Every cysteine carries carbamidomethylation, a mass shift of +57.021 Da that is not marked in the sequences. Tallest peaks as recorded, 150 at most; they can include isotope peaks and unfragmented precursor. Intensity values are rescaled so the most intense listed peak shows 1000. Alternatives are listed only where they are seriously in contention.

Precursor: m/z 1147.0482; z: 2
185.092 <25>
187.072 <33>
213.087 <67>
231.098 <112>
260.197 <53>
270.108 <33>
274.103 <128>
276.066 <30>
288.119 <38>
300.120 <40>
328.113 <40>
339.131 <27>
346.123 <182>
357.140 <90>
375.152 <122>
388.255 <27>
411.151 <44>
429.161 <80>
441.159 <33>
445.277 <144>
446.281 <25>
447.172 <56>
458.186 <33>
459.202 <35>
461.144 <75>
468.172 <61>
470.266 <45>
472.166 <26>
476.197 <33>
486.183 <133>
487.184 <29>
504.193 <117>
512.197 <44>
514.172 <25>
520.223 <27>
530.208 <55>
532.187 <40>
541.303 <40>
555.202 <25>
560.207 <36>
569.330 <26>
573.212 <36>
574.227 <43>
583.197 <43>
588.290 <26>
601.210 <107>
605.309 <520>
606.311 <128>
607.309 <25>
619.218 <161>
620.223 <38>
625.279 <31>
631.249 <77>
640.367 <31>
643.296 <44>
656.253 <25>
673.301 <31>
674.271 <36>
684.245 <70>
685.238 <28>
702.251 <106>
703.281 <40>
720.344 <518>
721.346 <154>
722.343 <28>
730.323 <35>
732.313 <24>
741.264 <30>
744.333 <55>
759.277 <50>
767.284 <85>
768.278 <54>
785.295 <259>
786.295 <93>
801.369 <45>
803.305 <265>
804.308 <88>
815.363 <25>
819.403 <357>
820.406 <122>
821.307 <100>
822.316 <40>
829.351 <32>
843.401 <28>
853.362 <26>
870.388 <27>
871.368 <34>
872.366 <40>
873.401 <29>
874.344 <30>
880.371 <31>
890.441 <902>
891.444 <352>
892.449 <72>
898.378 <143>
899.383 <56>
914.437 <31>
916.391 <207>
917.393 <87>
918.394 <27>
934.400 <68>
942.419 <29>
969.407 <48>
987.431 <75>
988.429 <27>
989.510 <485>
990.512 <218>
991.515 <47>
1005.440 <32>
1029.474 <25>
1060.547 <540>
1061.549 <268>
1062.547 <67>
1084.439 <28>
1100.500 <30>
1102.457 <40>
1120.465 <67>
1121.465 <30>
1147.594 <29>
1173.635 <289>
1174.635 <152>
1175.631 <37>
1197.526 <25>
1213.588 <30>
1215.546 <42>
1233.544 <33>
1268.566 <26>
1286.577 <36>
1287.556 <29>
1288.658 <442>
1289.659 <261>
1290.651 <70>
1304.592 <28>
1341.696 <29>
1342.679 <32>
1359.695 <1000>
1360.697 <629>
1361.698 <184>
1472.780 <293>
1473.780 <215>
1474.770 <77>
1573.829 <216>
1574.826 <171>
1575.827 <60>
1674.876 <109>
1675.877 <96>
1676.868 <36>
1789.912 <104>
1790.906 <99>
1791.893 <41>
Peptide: SGETEDTTIADLAVAVDCGQIK (confidence 99%)
Modified residues: only the fixed ones | Chemical formula: C94H157N25O39S | Calculated mass: 2292.0791 Da | Error: +1.2 ppm | Explained intensity: 74% | Bonds covered: 17 of 21 | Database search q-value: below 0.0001 | Organism: Frankia alni
Assigned peaks:
ion	m/z
y13+	1359.695
y8+	890.441
y13+ 13C	1360.697
y10+	1060.547
y5+	605.309
y9+	989.510
y12+	1288.658
y7+	819.403
y8+ 13C	891.444
y14+	1472.780
y11+	1173.635
y10+ 13C	1061.549
b8-H2O+	803.305
y12+ 13C	1289.659
y9+ 13C	990.512
y15+	1573.829
y14+ 13C	1473.780
b9-H2O+	916.391
y13+ 13C2	1361.698
TED internal	346.123
y15+ 13C	1574.826
b6+	619.218
y11+ 13C	1174.635
y4+	445.277
b5-H2O+	486.183
y5+ 13C	606.311
b3+	274.103
b4+	375.152
y7+ 13C	820.406
b5+	504.193
ET internal	231.098
y16+	1674.876
b6-H2O+	601.210
y17+	1789.912
y17+ 13C	1790.906
y16+ 13C	1675.877
b4-H2O+	357.140
b8-H2O+ 13C	804.308
b9-H2O+ 13C	917.393
b10-H2O+	987.431
DCGQ internal	461.144
y8+ 13C2	892.449
b9+	934.400
b11+	1120.465
ET-H2O internal	213.087
y10+ 13C2	1062.547
y15+ 13C2	1575.827
TEDT internal	447.172
y2+	260.197
y9+ 13C2	991.515
b12-H2O+	1215.546
b11-H2O+	1102.457
TED-H2O internal	328.113
b6+ 13C	620.223
GET internal	288.119
y11+ 13C2	1175.631
y16+ 13C2	1676.868
b13-H2O+	1286.577
CGQI internal	459.202
GET-H2O internal	270.108
b12+	1233.544
a5+	476.197
GE internal	187.072
b10+	1005.440
y13-NH3+	1342.679
b11+ 13C	1121.465
DC internal	276.066
b5-H2O+ 13C	487.184
y13-H2O+	1341.696
b13+	1304.592
b10-H2O+ 13C	988.429
y3+	388.255
b9-H2O+ 13C2	918.394
y4+ 13C	446.281
y5+ 13C2	607.309

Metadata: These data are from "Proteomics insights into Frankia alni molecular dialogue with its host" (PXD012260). Material from Frankia alni ACN14a was analysed. Recorded for this sample: strain: ACN14a. Proteolytic enzyme: trypsin. Source instrument: Q Exactive.